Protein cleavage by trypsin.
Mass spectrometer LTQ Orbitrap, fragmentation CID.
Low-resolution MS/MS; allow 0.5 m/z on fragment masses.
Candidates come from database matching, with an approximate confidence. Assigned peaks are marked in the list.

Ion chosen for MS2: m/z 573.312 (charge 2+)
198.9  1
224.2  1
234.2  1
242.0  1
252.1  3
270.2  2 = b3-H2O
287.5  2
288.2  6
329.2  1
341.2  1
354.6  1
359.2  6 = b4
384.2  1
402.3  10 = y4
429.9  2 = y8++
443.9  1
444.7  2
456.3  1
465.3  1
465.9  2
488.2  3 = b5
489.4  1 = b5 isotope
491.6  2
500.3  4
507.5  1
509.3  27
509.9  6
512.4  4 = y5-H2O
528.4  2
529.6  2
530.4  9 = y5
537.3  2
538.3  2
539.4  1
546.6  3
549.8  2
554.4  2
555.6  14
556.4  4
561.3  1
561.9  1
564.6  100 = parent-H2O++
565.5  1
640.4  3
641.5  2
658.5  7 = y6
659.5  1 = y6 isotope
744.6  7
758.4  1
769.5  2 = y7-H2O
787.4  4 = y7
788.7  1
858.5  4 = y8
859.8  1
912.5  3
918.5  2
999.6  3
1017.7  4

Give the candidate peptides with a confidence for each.
* [Acetyl]-SSAAEKKPASK (near certain, 99%)

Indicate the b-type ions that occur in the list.
b4 and b5.

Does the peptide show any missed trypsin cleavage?
The number of missed sites is 1: after K6.